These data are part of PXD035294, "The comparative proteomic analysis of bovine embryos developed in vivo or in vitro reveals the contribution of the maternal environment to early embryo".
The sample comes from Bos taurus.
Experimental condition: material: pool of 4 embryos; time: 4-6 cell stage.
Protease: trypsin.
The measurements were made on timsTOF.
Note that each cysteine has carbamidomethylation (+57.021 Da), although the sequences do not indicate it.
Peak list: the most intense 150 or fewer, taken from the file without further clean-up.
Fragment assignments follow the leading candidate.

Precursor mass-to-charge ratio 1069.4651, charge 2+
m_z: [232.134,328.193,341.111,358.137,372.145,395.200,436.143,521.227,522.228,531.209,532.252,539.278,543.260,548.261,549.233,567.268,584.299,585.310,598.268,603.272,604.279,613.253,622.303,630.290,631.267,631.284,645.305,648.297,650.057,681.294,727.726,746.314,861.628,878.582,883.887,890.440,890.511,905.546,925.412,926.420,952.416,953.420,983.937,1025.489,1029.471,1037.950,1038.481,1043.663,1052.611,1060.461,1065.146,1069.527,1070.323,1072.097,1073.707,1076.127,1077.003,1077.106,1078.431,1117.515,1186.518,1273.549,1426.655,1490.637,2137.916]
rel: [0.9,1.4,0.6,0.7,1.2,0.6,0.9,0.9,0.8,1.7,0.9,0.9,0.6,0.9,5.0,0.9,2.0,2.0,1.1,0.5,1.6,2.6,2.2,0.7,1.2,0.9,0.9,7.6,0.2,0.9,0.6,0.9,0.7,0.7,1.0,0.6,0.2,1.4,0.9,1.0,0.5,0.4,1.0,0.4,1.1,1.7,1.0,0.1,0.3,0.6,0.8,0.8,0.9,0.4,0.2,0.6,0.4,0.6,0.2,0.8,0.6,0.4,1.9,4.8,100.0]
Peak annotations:
395.20 y3
952.42 y8
1490.64 y12
925.41 y15^2
436.14 b4
549.23 b5
648.30 b6
1186.52 b10
1273.55 b11
630.29 b6-18
631.27 b6-17
1060.46 prec-18^2
953.42 y8 iso1
Hits: {"SSNM[Oxidation]LVPYDYSSVM[Oxidation]HYGR": "weak"}
Observed mass: 2136.916 Da